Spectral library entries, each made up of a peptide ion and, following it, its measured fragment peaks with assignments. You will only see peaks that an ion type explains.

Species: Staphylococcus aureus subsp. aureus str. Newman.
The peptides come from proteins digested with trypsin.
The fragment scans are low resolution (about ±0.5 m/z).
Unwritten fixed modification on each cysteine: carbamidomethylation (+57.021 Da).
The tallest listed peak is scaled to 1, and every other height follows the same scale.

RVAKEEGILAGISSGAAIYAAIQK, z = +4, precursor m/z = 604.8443
```text
[388.3, 0.060] = y3+
[403.8, 0.034] = y7++
[459.4, 0.173] = y4+
[530.4, 0.168] = y5+
[619.5, 0.201] = b12++
[629.8, 0.144] = b19+++
[653.5, 0.293] = b20+++
[677.2, 0.187] = b21+++
[693.6, 0.492] = y6+
[735.1, 0.290] = b15++
[761.7, 0.121] = b16-H2O++
[770.6, 0.314] = b16++ or b7+
[806.2, 1.000] = b17++
[862.7, 0.354] = b18++
[877.7, 0.075] = y8+
[944.4, 0.041] = b19++
[979.9, 0.030] = b20++
[1005.7, 0.036] = y10+
[1015.4, 0.169] = b21++
```
Confidence: 99%